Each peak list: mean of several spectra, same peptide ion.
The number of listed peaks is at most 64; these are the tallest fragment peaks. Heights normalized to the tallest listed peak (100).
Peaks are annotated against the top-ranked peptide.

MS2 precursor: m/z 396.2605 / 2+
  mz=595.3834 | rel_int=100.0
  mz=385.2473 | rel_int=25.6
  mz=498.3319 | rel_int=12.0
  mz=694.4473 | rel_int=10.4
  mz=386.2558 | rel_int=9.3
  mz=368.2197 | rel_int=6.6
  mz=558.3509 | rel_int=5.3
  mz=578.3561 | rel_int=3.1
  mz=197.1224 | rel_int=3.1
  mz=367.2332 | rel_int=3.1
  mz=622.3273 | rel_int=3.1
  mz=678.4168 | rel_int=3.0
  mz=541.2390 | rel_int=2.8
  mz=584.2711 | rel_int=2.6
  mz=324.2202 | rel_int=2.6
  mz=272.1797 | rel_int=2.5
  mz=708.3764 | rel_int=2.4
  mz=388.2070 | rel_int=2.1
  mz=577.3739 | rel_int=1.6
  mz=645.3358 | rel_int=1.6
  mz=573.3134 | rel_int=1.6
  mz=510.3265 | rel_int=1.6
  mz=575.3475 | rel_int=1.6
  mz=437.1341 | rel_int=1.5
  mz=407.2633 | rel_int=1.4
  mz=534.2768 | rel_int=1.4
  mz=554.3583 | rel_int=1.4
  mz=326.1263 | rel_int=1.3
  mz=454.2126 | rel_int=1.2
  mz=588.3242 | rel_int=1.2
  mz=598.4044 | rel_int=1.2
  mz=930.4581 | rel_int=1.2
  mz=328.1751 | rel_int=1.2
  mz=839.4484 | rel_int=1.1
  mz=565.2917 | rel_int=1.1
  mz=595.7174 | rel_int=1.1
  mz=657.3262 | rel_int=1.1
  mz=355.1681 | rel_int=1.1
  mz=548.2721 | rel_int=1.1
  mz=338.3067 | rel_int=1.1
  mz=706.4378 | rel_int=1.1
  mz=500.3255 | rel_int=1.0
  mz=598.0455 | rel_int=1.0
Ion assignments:
y3 +PIR 385.2473
y4 +L 498.3319
y5 +P 595.3834
y6 +V 694.4473
b2 +PV 197.1224
b4 +PL 407.2633
y3-H2O 367.2332
y3-NH3 368.2197
y5-NH3 578.3561
internal-LPI 324.2202
y3 13C 386.2558
Proposed peptides:
1) PVPLPIR: high, 98%
Chemical formula: C38H66N10O8
Intensity explained: 77%
Bonds covered: 4 of 6
Order not shown by the fragments: P5-R7

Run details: Sample organism: Zea mays. Tandem mass spectra were obtained by CID.